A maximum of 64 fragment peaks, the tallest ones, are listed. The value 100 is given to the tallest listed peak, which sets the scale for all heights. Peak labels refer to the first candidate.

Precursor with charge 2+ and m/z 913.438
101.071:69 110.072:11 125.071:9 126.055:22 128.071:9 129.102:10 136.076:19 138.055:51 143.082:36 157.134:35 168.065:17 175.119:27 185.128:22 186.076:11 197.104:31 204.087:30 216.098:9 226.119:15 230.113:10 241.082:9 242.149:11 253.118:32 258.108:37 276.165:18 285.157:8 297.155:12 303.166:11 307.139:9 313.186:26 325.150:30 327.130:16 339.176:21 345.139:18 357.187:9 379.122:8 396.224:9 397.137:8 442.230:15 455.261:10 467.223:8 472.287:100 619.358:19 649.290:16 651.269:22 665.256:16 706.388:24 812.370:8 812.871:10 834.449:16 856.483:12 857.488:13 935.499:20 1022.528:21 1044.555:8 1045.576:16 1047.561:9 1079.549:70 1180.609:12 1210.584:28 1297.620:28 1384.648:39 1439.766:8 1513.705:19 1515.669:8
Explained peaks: 175.119: y1+, 276.165: y2+, 472.287: y4+, 619.358: y5+, 706.388: y6+, 834.449: y7+, 935.499: y8+, 1022.528: y9+, 1079.549: y10+, 1210.584: y11+, 1297.620: y12+, 1384.648: y13+, 1513.705: y14+, 185.128: b2+, 313.186: b3+, 442.230: b4+, 455.261: y4-NH3+, 812.370: y15-H2O++, 812.871: y15-NH3++, 157.134: a2+, 216.098: internal QS, 230.113: internal TQ, 242.149: internal IQ, 258.108: internal QE, 327.130: internal QES-H2O, 345.139: internal QES, 101.071: imm Q
Interpretation: AIQESSMGSTQSFPVTR
Reliability: 99%
PTMs: none
Calculated mass: 1824.8676 Da
Observed mass: 1824.861 Da

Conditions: The origin of the sample is Drosophila melanogaster. Proteolytic enzyme: trypsin. Peptides were fragmented with HCD and the spectra were recorded on Q Exactive.